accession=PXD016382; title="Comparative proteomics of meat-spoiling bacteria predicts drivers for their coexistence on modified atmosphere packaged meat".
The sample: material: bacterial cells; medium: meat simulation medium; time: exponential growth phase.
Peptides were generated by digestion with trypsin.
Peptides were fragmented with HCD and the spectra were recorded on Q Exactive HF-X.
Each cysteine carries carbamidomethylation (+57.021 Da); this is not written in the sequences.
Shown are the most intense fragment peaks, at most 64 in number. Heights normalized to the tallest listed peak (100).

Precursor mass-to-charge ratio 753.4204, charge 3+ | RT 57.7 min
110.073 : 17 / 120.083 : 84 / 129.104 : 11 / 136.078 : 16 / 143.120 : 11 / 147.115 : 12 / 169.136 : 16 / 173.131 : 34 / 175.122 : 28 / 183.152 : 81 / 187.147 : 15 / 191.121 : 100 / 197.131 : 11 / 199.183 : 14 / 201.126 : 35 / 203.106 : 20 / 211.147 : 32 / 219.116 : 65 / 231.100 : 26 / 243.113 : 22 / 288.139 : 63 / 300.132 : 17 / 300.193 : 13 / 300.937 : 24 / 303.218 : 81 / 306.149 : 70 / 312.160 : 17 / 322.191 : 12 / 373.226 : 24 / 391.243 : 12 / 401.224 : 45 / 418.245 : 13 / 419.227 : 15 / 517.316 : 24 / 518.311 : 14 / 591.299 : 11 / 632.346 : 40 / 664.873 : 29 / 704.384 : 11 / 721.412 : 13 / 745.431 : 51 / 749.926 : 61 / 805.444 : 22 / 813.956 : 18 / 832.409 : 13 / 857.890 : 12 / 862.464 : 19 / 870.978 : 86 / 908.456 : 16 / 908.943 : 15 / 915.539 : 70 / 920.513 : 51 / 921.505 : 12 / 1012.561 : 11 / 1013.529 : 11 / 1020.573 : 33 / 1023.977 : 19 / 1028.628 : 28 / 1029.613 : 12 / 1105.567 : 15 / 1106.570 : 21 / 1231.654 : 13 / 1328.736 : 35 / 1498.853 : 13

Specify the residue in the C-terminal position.
The residue is arginine (R).

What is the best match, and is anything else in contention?
* AFSLVNQGIGNELGIIDVDKR [0.99]

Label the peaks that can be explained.
- 120.083: immonium F
- 173.131: int SL-28
- 175.122: y1
- 191.121: a2
- 201.126: int SL
- 219.116: b2
- 243.113: int NQ
- 288.139: b3-18
- 303.218: y2
- 306.149: b3
- 401.224: b4-18
- 418.245: y3
- 517.316: y4
- 632.346: b6
- 664.873: y12^2+
- 721.412: y13^2+
- 745.431: y6
- 749.926: y14^2+
- 805.444: y15-17^2+
- 813.956: y15^2+
- 862.464: y16-17^2+
- 870.978: y16^2+
- 915.539: y8
- 920.513: y17^2+
- 1020.573: y19^2+
- 1028.628: y9
- 1328.736: y12
- 1498.853: y14

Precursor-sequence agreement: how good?
The calculated m/z equals 753.4095; accordingly, the error equals +14.5 ppm.

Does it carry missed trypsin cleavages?
Missed sites: 1, after K20.

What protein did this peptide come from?
L-lactate dehydrogenase (ldh, A0A2X0QQL6, Brochothrix thermosphacta), residues 24 to 44.